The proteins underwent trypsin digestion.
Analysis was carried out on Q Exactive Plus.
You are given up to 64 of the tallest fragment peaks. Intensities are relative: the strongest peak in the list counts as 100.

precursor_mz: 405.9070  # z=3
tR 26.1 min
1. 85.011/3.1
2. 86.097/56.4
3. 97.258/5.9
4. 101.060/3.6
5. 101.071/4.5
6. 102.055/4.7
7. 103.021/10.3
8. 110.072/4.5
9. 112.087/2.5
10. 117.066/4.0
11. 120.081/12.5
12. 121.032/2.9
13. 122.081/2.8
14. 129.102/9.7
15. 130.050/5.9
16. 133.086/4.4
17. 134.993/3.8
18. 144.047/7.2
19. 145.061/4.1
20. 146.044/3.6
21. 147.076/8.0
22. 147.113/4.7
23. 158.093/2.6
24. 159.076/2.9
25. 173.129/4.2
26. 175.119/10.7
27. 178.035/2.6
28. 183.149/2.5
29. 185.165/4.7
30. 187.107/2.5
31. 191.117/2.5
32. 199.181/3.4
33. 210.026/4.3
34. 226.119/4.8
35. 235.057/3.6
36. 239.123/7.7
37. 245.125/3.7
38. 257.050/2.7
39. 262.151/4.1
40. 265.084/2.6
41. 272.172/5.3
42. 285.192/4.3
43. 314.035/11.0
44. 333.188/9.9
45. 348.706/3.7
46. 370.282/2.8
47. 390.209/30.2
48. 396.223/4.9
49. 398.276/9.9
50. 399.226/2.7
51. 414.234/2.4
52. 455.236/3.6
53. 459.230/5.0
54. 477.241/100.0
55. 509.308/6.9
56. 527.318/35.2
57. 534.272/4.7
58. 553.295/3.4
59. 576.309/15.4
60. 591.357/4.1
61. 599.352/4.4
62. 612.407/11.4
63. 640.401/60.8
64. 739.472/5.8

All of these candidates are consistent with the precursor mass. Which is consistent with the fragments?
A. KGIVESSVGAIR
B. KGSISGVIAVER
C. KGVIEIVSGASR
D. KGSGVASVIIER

C
The counts of b and y ions that match are 3 for A, 1 for B, 12 for C and 1 for D.

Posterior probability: 99%
Marked peaks: immonium L/I 86.097, immonium E 102.055, immonium R-NH3 112.087, internal-SG-CO 117.066, internal-SG 145.061, y1-NH3 158.093, internal-AS 159.076, y1 175.119, internal-VS 187.107, y5^2 239.123, y2-NH3 245.125, y2 262.151, b3 285.192, y3 333.188, a4 370.282, y4 390.209, b4 398.276, internal-GVIE 399.226, y5-H2O 459.230, y5 477.241, b5-H2O 509.308, b5 527.318, y6 576.309, a6 612.407, b6 640.401, b7 739.472